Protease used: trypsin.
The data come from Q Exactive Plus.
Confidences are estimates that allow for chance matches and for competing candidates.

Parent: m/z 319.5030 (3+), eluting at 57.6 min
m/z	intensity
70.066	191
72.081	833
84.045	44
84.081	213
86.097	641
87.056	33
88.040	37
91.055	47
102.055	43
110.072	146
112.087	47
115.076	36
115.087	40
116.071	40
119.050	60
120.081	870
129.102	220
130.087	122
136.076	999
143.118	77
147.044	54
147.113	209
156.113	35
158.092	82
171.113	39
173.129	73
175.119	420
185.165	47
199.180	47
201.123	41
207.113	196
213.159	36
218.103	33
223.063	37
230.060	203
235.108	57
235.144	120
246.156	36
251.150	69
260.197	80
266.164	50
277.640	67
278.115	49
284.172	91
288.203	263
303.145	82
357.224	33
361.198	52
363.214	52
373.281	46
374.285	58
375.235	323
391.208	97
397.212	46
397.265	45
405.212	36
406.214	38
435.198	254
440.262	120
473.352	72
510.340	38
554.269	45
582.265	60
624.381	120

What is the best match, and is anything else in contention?
YRDFSLR [98%]

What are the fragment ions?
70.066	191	?
72.081	833	?
84.045	44	?
84.081	213	?
86.097	641	imm L/I
87.056	33	?
88.040	37	imm D
91.055	47	?
102.055	43	?
110.072	146	?
112.087	47	imm R-NH3
115.076	36	?
115.087	40	?
116.071	40	?
119.050	60	?
120.081	870	imm F
129.102	220	?
130.087	122	?
136.076	999	imm Y
143.118	77	?
147.044	54	?
147.113	209	?
156.113	35	?
158.092	82	y1-NH3
171.113	39	?
173.129	73	internal SL-CO
175.119	420	y1
185.165	47	?
199.180	47	?
201.123	41	internal SL
207.113	196	internal FS-CO
213.159	36	?
218.103	33	b3²⁺
223.063	37	?
230.060	203	?
235.108	57	internal FS
235.144	120	?
246.156	36	?
251.150	69	?
260.197	80	?
266.164	50	?
277.640	67	?
278.115	49	?
284.172	91	?
288.203	263	y2
303.145	82	b2-NH3
357.224	33	y3-H2O
361.198	52	?
363.214	52	?
373.281	46	?
374.285	58	?
375.235	323	y3
391.208	97	?
397.212	46	?
397.265	45	?
405.212	36	?
406.214	38	?
435.198	254	b3
440.262	120	?
473.352	72	?
510.340	38	?
554.269	45	a4
582.265	60	b4
624.381	120	?

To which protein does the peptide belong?
Kalirin (Kalrn, A2CG49), residues 1193 to 1199 (not unique: other genes encoding it, 1).